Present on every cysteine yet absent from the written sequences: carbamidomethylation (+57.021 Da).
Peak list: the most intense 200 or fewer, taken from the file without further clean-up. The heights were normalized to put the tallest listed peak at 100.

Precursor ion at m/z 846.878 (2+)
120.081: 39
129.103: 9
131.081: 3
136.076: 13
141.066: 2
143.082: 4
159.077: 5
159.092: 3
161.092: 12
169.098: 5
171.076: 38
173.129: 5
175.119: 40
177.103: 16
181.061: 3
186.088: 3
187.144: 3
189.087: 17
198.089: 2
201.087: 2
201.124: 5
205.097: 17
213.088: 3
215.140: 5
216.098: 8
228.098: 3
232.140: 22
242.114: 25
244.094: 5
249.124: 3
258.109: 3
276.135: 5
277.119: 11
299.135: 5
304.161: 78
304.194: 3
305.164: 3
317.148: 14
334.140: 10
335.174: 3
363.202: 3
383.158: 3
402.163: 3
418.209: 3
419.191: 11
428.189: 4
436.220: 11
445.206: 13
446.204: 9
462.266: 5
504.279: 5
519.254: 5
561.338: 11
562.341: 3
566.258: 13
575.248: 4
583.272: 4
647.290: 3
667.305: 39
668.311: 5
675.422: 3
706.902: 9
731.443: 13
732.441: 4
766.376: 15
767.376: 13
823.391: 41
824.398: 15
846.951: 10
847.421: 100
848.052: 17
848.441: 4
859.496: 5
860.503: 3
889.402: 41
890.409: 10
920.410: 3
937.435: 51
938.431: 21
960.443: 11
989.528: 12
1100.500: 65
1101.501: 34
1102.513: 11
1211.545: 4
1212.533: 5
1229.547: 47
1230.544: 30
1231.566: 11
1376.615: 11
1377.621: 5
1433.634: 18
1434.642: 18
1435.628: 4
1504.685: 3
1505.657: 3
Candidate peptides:
* TSAGFEYNGVTFDER | 0.99
PTMs: none; Bond coverage: 13 of 14; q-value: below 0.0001; Source protein: Phospho-2-dehydro-3-deoxyheptonate aldolase (MXAN_3219, Q1D7F5); Location: 85-99; Protein's organism: Myxococcus xanthus
Fragment assignments: y1 (175.119), y2 (304.161), y3 (419.191), y4 (566.258), y5 (667.305), y6 (766.376), y7 (823.391), y8 (937.435), y9 (1100.500), y10 (1229.547), y11 (1376.615), y12 (1433.634), y13 (1504.685), b2 (189.087), b4 (317.148), y3-17 (402.163), y8-17 (920.410), y10-18 (1211.545), b2-18 (171.076), b3-18 (242.114), b4-18 (299.135), b6-18 (575.248), a2 (161.092), internal SA-28 (131.081), internal SA-18 (141.066), internal SA (159.077), internal VT-28 (173.129), internal GF-28 (177.103), internal SAG-18 (198.089), internal VT (201.124), internal GF (205.097), internal SAG (216.098), internal TF (249.124), internal AGF (276.135), internal FE (277.119), internal GFE (334.140), imm. F (120.081), imm. Y (136.076), y2+i (305.164), y5+i (668.311), y6+i (767.376), y7+i (824.398), y8+i (938.431), y9+i (1101.501), y9+2i (1102.513), y10+i (1230.544), y11+i (1377.621), y12+i (1434.642)
Apparently also in the isolation window: STENEPGRDYGTELEQGIVVSTR, charge 3, m/z 846.41; its peaks: y3 (363.202), y4 (462.266), y5 (561.338), y7 (731.443), y8 (859.496)

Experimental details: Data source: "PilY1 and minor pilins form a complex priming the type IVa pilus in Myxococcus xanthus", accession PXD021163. The specimen is from Myxococcus xanthus DK 1622. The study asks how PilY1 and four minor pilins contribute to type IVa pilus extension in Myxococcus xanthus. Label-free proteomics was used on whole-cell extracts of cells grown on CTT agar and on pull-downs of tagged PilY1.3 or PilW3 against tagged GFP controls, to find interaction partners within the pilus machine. The protease here was trypsin. Spectra from Q Exactive.